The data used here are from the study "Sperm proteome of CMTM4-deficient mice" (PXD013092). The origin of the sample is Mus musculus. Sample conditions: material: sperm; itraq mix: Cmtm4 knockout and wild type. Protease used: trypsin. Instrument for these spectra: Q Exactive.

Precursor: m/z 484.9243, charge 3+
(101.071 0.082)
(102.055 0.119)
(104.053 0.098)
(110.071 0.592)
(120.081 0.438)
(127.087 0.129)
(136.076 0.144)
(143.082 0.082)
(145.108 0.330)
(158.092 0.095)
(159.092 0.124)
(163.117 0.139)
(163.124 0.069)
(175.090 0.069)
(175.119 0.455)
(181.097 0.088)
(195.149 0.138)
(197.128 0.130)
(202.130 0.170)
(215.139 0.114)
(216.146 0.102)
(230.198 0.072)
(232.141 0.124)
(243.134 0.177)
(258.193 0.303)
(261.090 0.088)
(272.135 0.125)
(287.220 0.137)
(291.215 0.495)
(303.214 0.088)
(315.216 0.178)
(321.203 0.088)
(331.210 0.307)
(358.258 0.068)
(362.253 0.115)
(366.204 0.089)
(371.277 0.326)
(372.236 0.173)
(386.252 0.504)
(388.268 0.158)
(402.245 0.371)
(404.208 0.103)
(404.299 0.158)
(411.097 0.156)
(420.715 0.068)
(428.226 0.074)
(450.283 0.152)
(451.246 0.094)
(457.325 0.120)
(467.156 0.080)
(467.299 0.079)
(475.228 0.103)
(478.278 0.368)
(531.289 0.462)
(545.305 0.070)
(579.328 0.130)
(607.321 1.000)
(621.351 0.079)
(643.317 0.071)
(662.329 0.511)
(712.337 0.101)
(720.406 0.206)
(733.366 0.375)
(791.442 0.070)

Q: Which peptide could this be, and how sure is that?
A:
- (itraq4)-SVFEIAMELNR | 0.99

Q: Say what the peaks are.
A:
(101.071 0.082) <?>
(102.055 0.119) <E immonium>
(104.053 0.098) <M immonium>
(110.071 0.592) <?>
(120.081 0.438) <F immonium>
(127.087 0.129) <?>
(136.076 0.144) <?>
(143.082 0.082) <?>
(145.108 0.330) <whole tag>
(158.092 0.095) <y1-NH3>
(159.092 0.124) <?>
(163.117 0.139) <?>
(163.124 0.069) <?>
(175.090 0.069) <?>
(175.119 0.455) <y1>
(181.097 0.088) <?>
(195.149 0.138) <?>
(197.128 0.130) <?>
(202.130 0.170) <?>
(215.139 0.114) <int(EI-CO)>
(216.146 0.102) <?>
(230.198 0.072) <?>
(232.141 0.124) <b1>
(243.134 0.177) <int(EI)>
(258.193 0.303) <?>
(261.090 0.088) <int(ME)>
(272.135 0.125) <y2-NH3>
(287.220 0.137) <?>
(291.215 0.495) <?>
(303.214 0.088) <a2>
(315.216 0.178) <?>
(321.203 0.088) <?>
(331.210 0.307) <b2>
(358.258 0.068) <?>
(362.253 0.115) <?>
(366.204 0.089) <?>
(371.277 0.326) <?>
(372.236 0.173) <?>
(386.252 0.504) <?>
(388.268 0.158) <?>
(402.245 0.371) <y3>
(404.208 0.103) <?>
(404.299 0.158) <?>
(411.097 0.156) <?>
(420.715 0.068) <?>
(428.226 0.074) <?>
(450.283 0.152) <a3>
(451.246 0.094) <?>
(457.325 0.120) <?>
(467.156 0.080) <?>
(467.299 0.079) <?>
(475.228 0.103) <?>
(478.278 0.368) <b3>
(531.289 0.462) <y4>
(545.305 0.070) <?>
(579.328 0.130) <a4>
(607.321 1.000) <b4>
(621.351 0.079) <?>
(643.317 0.071) <?>
(662.329 0.511) <y5>
(712.337 0.101) <?>
(720.406 0.206) <b5>
(733.366 0.375) <y6>
(791.442 0.070) <b6>

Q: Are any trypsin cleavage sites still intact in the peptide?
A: No missed sites.